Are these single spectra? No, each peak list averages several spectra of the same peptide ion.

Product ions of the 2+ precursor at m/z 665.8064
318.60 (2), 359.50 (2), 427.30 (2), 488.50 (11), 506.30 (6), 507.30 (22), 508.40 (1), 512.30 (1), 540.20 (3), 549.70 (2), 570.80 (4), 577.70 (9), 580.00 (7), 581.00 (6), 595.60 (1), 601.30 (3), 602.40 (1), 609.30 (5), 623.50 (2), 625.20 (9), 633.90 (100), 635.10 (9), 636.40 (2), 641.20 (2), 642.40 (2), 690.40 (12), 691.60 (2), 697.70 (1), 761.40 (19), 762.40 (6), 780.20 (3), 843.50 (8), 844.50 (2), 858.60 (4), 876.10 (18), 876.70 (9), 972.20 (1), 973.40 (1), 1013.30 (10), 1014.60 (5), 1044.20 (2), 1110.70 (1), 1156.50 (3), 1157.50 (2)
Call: LGM[Oxidation]HDASDEALR
Probability correct: 99%
Molecular formula: C53H87N17O21S
Theoretical neutral mass: 1329.5983 Da
Species: Escherichia coli
Residues the ladder does not order: G2-M3, S7-D8, A10-L11
Peak assignments: 507.30 y9^2; 761.40 y7; 690.40 y6; 488.50 y4; 1013.30 y9; 876.70 y8; 843.50 b8; 762.40 y7 iso1; 609.30 y11^2; 858.60 y8-H2O; 1156.50 b11; 359.50 y3; 1157.50 b11 iso1; 691.60 y6 iso1; 641.20 b6; 844.50 b8 iso1

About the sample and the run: Species: Escherichia coli. For these spectra the fragmentation method was CID. Expect fragment mass errors of up to 0.5 m/z.